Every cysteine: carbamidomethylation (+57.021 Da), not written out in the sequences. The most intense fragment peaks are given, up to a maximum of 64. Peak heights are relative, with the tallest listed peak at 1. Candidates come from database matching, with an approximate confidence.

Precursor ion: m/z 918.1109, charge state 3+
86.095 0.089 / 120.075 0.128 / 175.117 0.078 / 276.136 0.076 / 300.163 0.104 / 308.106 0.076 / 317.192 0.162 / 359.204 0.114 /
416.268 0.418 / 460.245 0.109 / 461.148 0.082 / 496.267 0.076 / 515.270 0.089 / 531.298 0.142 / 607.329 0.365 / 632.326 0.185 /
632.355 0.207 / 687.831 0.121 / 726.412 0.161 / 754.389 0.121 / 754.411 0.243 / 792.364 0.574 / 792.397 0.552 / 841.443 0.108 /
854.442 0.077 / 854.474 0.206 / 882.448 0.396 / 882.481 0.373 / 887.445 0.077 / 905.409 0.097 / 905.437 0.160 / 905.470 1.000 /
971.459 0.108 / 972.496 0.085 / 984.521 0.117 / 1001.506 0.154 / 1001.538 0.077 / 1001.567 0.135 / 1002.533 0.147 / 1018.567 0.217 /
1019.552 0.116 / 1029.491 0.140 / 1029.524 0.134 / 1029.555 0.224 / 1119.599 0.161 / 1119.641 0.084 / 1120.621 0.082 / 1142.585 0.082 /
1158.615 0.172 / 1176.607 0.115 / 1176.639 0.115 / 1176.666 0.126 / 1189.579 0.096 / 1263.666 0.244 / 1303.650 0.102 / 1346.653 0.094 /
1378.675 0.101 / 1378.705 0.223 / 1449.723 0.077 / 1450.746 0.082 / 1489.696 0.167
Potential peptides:
#1 RTTTFFQFCNADSGTLLCTDVAAR	0.99
Mods: only the fixed ones
Chemical formula: C117H182N34O39S2
Share of listed intensity explained: 40%
Cleavages seen: 17 of 23
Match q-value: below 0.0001
Organism: Homo sapiens
Precursor neutral mass: 2751.311 Da
Annotated peaks:
- Imm-L/I, 86.10
- y1, 175.12
- y3-17, 300.16
- y3, 317.19
- b3, 359.20
- y4, 416.27
- b4, 460.25
- int. CNAD, 461.15
- b8^2+, 515.27
- y5, 531.30
- b5, 607.33
- y6, 632.33
- b6, 754.39
- y7, 792.36
- b7, 882.45
- y8-18, 887.45
- y8, 905.44
- y9-17, 1001.51
- b8, 1029.52
- y10, 1119.60
- y11-18, 1158.62
- y11, 1176.61
- y13, 1378.68
- y14, 1449.72

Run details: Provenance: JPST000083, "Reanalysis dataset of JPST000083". Material from Homo sapiens was analysed. Experimental condition: strain: 414C2 induced pluripotent stem cell line; material: cells. Digestion: trypsin. The peptides were measured on TripleTOF 5600.